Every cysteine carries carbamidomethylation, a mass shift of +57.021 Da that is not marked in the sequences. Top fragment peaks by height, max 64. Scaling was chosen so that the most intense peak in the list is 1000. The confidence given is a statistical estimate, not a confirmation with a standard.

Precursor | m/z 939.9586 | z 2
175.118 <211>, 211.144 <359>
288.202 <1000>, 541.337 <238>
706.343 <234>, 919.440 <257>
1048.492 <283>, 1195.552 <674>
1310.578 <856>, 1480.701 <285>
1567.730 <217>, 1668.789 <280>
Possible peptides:
  LPTSGIDFENVSESDLR (0.99)
Modified residues: none | Precursor error: +1.0 ppm
Identified fragments: y1 (175.118) | y2 (288.202) | y6 (706.343) | y8 (919.440) | y9 (1048.492) | y10 (1195.552) | y11 (1310.578) | y13 (1480.701) | y14 (1567.730) | y15 (1668.789) | b2 (211.144)

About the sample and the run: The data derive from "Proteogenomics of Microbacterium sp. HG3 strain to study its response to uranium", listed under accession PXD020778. Sample: Microbacterium sp. Conditions of this sample: strain: HG3. Cleavage enzyme: trypsin. The instrument in this experiment was Q Exactive HF.